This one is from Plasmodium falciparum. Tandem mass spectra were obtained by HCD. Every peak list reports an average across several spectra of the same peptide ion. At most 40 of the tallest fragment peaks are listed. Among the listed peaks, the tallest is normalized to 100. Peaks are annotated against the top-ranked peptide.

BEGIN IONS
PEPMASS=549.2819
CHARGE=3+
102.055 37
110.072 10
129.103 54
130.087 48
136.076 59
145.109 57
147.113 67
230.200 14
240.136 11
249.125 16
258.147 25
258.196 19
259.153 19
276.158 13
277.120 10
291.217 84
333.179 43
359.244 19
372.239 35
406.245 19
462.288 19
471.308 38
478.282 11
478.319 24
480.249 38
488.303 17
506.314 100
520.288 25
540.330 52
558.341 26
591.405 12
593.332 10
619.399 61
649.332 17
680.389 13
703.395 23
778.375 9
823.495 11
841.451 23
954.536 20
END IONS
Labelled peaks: {"291.217": "y1", "136.076": "immonium Y", "145.109": "whole tag", "540.330": "b4-H2O", "471.308": "b3", "102.055": "immonium E", "372.239": "b2", "558.341": "b4", "520.288": "y3", "703.395": "b5-H2O", "406.245": "y2", "259.153": "b1", "649.332": "y4", "778.375": "y5"}
Ranked matches:
* [iTRAQ4plex]-NLVSYFEENDK[iTRAQ4plex] (confidence 99%)
Molecular formula: C68[13C]6H112N16[15N]2O24
Matched intensity: 42%
Bonds covered: 9 of 10
Source protein: Falcilysin (FLN, Q76NL8)
Species: Plasmodium falciparum
Residues the ladder does not order: Y5-F6